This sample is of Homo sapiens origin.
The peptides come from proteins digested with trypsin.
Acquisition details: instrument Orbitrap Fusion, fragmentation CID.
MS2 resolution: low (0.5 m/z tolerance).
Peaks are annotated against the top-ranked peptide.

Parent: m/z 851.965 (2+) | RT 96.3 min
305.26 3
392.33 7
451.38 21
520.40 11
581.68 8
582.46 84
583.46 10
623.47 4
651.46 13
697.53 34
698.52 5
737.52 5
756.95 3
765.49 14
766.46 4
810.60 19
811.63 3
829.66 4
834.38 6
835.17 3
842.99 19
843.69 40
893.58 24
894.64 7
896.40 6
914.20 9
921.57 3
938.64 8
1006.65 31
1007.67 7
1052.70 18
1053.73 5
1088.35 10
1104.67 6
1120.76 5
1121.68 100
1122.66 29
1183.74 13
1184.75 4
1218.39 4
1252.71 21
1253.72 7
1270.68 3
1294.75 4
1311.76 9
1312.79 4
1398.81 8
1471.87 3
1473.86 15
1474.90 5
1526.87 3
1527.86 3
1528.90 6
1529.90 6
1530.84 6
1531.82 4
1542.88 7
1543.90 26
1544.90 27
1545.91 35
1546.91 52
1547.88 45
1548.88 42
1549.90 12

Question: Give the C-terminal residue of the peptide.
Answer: Lysine, K.

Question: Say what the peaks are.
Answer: y1 +K[TMTpro] (451.38) | y2 +M (582.46) | y3 +D (697.53) | y4 +I (810.60) | y5 +Q (938.64) | y6 +N (1052.70) | y7 +M (1183.74) | y8 +Q (1311.76) | b1 +[TMTpro]-S (392.33) | b2 +Q (520.40) | b3 +M (651.46) | b4 +N (765.49) | b5 +Q (893.58) | b6 +I (1006.65) | b7 +D (1121.68) | b8 +M (1252.71) | y5-NH3 (921.57) | y8-NH3 (1294.75) | b7-NH3 (1104.67) | a3 (623.47) | a4 (737.52) | precursor-H2O^2+ (842.99) | y2 isotope (583.46) | y3 isotope (698.52) | b4 isotope (766.46) | y4 isotope (811.63) | b5 isotope (894.64) | b6 isotope (1007.67) | y6 isotope (1053.73) | b7 isotope (1122.66) | y7 isotope (1184.75) | b8 isotope (1253.72) | y8 isotope (1312.79)

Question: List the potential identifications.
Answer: [TMTpro]-SQMNQIDMK[TMTpro] (prob. 99%)

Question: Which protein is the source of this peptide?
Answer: Zinc finger FYVE domain-containing protein 16 (ZFYVE16, Q7Z3T8), residues 559 to 567.

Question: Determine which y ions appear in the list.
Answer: y1, y2, y3, y4, y5, y6, y7 and y8.